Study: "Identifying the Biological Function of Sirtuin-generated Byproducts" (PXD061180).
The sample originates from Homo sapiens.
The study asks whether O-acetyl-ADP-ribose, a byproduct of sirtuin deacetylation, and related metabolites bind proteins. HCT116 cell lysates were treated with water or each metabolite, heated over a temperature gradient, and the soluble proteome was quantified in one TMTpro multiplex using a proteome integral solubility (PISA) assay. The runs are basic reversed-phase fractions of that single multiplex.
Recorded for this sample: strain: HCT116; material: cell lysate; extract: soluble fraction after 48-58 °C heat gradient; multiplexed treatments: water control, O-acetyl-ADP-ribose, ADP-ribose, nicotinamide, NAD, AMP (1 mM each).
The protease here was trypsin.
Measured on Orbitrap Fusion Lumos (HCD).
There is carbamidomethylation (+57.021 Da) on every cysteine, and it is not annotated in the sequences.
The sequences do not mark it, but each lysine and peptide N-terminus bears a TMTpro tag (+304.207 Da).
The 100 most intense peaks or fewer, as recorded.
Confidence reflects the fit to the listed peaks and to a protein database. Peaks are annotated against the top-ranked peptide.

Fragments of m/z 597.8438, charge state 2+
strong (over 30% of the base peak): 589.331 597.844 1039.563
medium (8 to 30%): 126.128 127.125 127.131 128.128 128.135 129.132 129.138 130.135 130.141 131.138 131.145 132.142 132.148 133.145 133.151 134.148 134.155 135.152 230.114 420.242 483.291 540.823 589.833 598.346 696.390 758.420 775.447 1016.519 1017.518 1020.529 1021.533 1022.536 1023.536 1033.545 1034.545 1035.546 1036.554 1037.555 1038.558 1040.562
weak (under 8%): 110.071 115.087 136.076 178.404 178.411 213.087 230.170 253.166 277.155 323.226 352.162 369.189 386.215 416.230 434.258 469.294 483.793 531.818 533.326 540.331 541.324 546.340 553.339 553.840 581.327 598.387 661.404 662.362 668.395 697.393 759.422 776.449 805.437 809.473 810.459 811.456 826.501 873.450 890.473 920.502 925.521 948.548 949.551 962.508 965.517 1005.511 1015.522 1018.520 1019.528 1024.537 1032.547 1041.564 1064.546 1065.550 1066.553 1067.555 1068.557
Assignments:
- y2, 230.114
- y3, 386.215
- y5, 662.362
- y6, 775.447
- b1, 420.242
- b2, 533.326
- b3, 696.390
- b4, 809.473
- b5(2+), 483.291
- b6(2+), 531.818
- y2-NH3, 213.087
- y3-NH3, 369.189
- y6-NH3, 758.420
- b5-NH3, 948.548
- a3, 668.395
- p-NH3(2+), 589.331
- p(2+), 597.844
- int(LYIR), 546.340
- immonium Y, 136.076
- tag reporter, 126.128
- tag reporter, 127.125
- tag reporter, 127.131
- tag reporter, 128.128
- tag reporter, 128.135
- tag reporter, 129.132
- tag reporter, 129.138
- tag reporter, 130.135
- tag reporter, 130.141
- tag reporter, 131.138
- tag reporter, 131.145
- tag reporter, 132.142
- tag reporter, 132.148
- tag reporter, 133.145
- tag reporter, 133.151
- tag reporter, 134.148
- tag reporter, 134.155
- tag reporter, 135.152
- b5(2+) M+1, 483.793
- p-NH3(2+) M+1, 589.833
- p(2+) M+1, 598.346
- b3 M+1, 697.393
- y6-NH3 M+1, 759.422
- y6 M+1, 776.449
- b5-NH3 M+1, 949.551
Best match: DLYIRPN (99%)
Mods: only the fixed ones
Molecular formula: C48[13C]7H88N12[15N]2O15
Mass error: +0.1 ppm
Intensity explained: 63%
Protein: FACT complex subunit SPT16 (SUPT16H, Q9Y5B9)
Location: 664-670
Taxon: Homo sapiens
Measured neutral mass: 1193.673 Da
Cleavage: one end was not made by the enzyme
Residues the ladder does not order: none